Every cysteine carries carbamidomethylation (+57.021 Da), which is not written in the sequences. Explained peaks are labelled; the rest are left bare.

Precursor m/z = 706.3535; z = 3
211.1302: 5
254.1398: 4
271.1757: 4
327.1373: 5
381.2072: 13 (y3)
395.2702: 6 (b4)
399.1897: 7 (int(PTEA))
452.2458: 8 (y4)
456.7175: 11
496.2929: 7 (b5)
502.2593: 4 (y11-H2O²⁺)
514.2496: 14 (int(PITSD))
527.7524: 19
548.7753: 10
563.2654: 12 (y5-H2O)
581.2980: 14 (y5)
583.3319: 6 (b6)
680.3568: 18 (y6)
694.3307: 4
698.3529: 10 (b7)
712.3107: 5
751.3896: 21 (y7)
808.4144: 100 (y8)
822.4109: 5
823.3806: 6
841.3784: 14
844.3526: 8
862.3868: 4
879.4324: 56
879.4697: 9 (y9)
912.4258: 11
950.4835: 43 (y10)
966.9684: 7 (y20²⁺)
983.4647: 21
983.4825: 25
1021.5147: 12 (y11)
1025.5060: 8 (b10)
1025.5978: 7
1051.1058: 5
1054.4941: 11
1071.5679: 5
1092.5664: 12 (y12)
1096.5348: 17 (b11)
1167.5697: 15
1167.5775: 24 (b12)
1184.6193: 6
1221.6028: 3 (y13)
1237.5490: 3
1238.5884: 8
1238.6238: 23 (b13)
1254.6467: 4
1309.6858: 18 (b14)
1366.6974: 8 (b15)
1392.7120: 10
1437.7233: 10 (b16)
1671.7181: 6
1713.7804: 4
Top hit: LAPITSDPTEAAAAGAVEASFK
Estimated confidence: 0.99
Modifications: none
Precursor error: -14.2 ppm
Intensity explained: 59%
Bonds covered: 16 of 21
Protein match: Pyruvate kinase (Cadr_000026320, A0A5N4CF40)
Precursor neutral mass: 2116.039 Da

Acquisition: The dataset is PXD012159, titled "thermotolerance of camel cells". The sample comes from Camelus dromedarius. Sample details: material: cells. Enzyme: trypsin. Spectrometer: TripleTOF 5600.